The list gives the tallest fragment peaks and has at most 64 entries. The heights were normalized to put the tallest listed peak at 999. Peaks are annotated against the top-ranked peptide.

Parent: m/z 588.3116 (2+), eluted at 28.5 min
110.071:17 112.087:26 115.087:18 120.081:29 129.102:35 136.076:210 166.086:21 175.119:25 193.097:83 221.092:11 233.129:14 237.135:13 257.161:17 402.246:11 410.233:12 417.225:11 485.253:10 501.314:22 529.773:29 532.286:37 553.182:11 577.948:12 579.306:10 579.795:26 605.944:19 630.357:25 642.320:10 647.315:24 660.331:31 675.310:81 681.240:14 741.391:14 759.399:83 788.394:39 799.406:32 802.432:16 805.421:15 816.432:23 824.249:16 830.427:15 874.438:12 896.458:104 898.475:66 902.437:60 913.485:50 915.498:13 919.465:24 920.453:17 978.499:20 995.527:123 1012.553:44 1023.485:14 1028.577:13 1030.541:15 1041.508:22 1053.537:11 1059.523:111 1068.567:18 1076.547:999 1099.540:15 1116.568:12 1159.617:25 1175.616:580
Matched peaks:
m/z 1175.616: precursor
m/z 136.076: imm. Y
m/z 995.527: y8-17
m/z 759.399: y6
m/z 675.310: b5
m/z 898.475: y7-17
m/z 902.437: b7
m/z 1012.553: y8
m/z 788.394: b6
m/z 529.773: b8^2
m/z 579.795: precursor-17^2
m/z 112.087: imm. R-17
m/z 630.357: y5
m/z 647.315: a5
m/z 501.314: y4
m/z 1041.508: b8-17
m/z 257.161: y2-17
m/z 741.391: y6-18
m/z 233.129: a2
m/z 915.498: y7
m/z 874.438: a7
m/z 417.225: b3
m/z 579.306: precursor-18^2
Ranking:
* YPREEINRV [0.99]
Mods: none
Precursor error: -0.7 ppm
Explained intensity: 44%
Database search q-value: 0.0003
Precursor neutral mass: 1174.609 Da

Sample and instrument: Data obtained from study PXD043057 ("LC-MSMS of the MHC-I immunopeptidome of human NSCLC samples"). The biological material was derived from Homo sapiens. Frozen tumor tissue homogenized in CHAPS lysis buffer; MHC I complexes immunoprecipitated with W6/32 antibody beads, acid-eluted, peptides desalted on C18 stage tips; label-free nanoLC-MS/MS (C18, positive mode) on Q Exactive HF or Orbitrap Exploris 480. Sample details: material: lung tumor tissue; clinical group: non-small cell lung carcinoma; extract: MHC class I immunoprecipitation (W6/32), eluted peptides. There was no protease digestion in this experiment.